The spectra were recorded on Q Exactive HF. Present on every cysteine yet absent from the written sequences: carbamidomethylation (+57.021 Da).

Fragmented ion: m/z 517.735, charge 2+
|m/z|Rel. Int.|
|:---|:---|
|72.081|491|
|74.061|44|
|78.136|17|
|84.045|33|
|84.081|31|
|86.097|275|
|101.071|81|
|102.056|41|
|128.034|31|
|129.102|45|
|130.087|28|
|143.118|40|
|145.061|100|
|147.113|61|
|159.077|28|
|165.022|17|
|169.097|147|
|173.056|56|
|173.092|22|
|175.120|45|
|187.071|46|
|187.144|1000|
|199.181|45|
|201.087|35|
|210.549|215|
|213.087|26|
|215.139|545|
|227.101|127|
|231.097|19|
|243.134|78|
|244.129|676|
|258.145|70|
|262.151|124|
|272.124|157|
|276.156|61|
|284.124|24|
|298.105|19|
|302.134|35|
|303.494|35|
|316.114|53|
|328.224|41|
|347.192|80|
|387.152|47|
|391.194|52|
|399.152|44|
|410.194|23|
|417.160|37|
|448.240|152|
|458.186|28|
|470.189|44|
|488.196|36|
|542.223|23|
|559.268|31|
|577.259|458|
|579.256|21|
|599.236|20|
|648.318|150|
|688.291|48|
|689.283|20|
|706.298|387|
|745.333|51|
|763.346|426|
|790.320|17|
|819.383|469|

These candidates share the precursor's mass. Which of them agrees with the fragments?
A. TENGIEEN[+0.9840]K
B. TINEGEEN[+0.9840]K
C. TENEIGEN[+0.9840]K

B: TINEGEEN[+0.9840]K. Matches (b and y ions) = 3 for A, 5 for B and 3 for C.

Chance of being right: 0.99
Matched peaks: 74.061 -> a1; 84.045 -> imm. E-H2O; 84.081 -> imm. K-NH3; 86.097 -> imm. L/I; 102.056 -> imm. E; 129.102 -> y1-H2O; 130.087 -> y1-NH3; 147.113 -> y1; 187.144 -> a2; 215.139 -> b2; 244.129 -> y2-H2O; 262.151 -> y2; 298.105 -> int(EGE-H2O); 316.114 -> int(EGE); 391.194 -> y3; 577.259 -> y5; 688.291 -> y6-H2O; 689.283 -> y6-NH3; 706.298 -> y6